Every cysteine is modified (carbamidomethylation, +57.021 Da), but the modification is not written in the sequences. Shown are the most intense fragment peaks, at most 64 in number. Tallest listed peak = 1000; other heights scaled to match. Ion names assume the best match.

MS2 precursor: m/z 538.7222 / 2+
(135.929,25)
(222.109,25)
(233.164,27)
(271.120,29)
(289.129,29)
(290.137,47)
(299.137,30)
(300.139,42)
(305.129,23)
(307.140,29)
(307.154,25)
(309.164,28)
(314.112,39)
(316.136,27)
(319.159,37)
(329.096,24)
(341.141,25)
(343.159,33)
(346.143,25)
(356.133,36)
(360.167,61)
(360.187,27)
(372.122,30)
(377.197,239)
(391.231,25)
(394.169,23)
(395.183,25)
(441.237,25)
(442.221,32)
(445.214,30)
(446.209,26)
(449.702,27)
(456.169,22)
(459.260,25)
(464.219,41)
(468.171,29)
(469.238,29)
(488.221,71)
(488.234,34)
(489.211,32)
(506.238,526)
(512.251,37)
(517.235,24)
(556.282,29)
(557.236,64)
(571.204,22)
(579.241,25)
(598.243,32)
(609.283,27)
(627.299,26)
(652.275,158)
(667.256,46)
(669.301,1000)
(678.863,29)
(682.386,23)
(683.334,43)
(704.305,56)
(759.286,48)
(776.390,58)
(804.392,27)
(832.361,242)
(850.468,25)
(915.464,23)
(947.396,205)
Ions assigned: 377.20 is y3 +AMR, 506.24 is y4 +E, 669.30 is y5 +Y, 832.36 is y6 +Y, 947.40 is y7 +D, 571.20 is b4, 289.13 is y2-NH3, 360.17 is y3-NH3, 488.23 is y4-H2O, 489.21 is y4-NH3, 652.28 is y5-NH3
Match: EDYYEAMR
ID confidence: very high, 99%
Could also be: none
Modifications: none
Calculated monoisotopic mass: 1075.4281 Da
Precursor mass error: +1.7 ppm
Cleavages seen: 5 of 7
Residues whose order the peaks leave open: A6-R8

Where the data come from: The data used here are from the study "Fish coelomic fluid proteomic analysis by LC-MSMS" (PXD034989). The protein sample was treated with trypsin for digestion. The instrument used was timsTOF Pro.